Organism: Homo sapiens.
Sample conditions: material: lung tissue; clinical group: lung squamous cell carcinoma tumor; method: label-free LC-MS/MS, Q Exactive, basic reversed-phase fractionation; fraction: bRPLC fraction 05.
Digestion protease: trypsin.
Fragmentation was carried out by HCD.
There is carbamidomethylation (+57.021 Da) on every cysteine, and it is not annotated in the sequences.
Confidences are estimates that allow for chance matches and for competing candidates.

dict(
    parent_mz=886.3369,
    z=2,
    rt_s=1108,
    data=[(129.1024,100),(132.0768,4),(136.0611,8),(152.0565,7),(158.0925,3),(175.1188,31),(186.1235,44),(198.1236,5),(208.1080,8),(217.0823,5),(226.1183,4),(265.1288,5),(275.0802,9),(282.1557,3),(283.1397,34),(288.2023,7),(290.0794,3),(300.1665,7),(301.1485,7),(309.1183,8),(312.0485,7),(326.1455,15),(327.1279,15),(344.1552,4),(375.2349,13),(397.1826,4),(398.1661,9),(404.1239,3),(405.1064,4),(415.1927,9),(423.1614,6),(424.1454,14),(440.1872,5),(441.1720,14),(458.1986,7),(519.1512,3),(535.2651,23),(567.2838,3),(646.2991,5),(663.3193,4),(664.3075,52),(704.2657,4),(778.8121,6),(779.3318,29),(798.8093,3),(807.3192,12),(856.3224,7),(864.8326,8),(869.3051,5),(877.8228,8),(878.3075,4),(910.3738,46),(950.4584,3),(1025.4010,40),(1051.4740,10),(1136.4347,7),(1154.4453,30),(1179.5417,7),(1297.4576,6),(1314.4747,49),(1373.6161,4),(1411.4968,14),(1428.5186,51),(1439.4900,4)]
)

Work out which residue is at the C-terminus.
R = arginine.

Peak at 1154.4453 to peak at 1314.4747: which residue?
The observed gap, 160.0294, agrees with the residue mass of cysteine (C) with carbamidomethylation, 160.0306.

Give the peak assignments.
y1 175.1188
y2 288.2023
y3 375.2349
y4 535.2651
y5 664.3075
y6 779.3318
y7 910.3738
y8 1025.4010
y9 1154.4453
y10 1314.4747
y11 1428.5186
y12 2+ 778.8121
y13 2+ 807.3192
b3 344.1552
b4 458.1986
y1-NH3 158.0925
y5-H2O 646.2991
y9-H2O 1136.4347
y10-NH3 1297.4576
y11-NH3 1411.4968
y13-NH3 2+ 798.8093
b3-H2O 326.1455
b3-NH3 327.1279
b4-H2O 440.1872
b4-NH3 441.1720
precursor-NH3 2+ 877.8228
internal GK 186.1235
internal NC 275.0802
internal CE 290.0794
internal GKN 300.1665
internal NCE 404.1239
internal CED 405.1064
internal NCED 519.1512

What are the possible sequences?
{"[Carbamyl]-DGKNCEDMDECSIR": 0.99}

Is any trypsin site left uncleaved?
Missed cleavage count: 1; located after K3.

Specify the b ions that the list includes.
b3 and b4.